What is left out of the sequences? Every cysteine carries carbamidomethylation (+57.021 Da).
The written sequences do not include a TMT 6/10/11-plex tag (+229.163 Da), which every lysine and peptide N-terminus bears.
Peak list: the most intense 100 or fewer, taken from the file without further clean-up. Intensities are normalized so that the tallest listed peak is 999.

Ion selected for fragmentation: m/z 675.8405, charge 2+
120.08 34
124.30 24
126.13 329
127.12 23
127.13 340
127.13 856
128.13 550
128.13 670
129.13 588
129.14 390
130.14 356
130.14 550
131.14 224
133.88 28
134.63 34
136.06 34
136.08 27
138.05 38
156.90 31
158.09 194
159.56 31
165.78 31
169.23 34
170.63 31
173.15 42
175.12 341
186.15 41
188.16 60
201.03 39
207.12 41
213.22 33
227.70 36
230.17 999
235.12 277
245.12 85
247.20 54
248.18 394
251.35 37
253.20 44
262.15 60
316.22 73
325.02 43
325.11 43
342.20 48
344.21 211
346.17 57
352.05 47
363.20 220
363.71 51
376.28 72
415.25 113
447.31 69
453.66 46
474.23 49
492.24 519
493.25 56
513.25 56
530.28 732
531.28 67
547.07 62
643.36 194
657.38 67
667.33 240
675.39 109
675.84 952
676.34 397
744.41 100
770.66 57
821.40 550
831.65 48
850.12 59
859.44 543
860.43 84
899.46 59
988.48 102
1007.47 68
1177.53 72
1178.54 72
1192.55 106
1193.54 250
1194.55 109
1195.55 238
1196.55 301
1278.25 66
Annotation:
  175.12 y1
  262.15 y2
  363.20 y3
  492.24 y4
  821.40 y7
  1007.47 y9
  344.21 b1
  415.25 b2
  530.28 b3
  643.36 b4
  744.41 b5
  859.44 b6
  988.48 b7
  158.09 y1-NH3
  245.12 y2-NH3
  346.17 y3-NH3
  474.23 y4-H2O
  513.25 b3-NH3
  316.22 a1
  667.33 prec-NH3 2+
  675.84 prec 2+
  230.17 whole tag
  126.13 tag reporter
  127.12 tag reporter
  127.13 tag reporter
  127.13 tag reporter
  128.13 tag reporter
  128.13 tag reporter
  129.13 tag reporter
  129.14 tag reporter
  130.14 tag reporter
  130.14 tag reporter
  131.14 tag reporter
  493.25 y4 M+1
  531.28 b3 M+1
  676.34 prec 2+ M+1
  860.43 b6 M+1
Peptide call: NADLTDETSR (confident)
Elemental formula: C51[13C]4H92N15[15N]O23; Calculated monoisotopic mass: 1349.6626 Da; Explained intensity: 77%; Bonds covered: 9 of 9; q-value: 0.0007; Protein: YEATS domain-containing protein 2 (YEATS2, Q9ULM3); Organism: Homo sapiens

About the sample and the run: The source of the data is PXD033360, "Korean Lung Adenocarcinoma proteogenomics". Sampled organism(s): Homo sapiens. Digestion of the proteins employed trypsin. For these measurements the instrument was Q Exactive and fragmentation was done by HCD.